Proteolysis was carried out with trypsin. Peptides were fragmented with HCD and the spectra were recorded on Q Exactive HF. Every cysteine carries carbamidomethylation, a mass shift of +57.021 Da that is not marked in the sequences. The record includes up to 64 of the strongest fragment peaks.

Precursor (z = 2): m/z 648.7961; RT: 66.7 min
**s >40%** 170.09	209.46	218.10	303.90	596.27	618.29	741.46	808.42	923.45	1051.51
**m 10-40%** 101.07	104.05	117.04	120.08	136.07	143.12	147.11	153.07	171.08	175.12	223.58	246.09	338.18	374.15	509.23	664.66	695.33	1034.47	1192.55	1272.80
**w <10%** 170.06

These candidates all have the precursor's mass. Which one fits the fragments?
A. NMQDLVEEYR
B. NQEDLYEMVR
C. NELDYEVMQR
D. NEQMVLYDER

(A)
Matched ions (b and y): 9 for A, 1 for B, 1 for C and 2 for D.

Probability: 0.99
Ions assigned: {"imm(Q)": 101.07, "imm(M)": 104.05, "imm(Y)": 136.07, "y1": 175.12, "a2": 218.10, "b2": 246.09, "y2": 338.18, "b3": 374.15, "y4": 596.27, "y5": 695.33, "y6": 808.42, "y7": 923.45, "y8-17": 1034.47, "y8": 1051.51}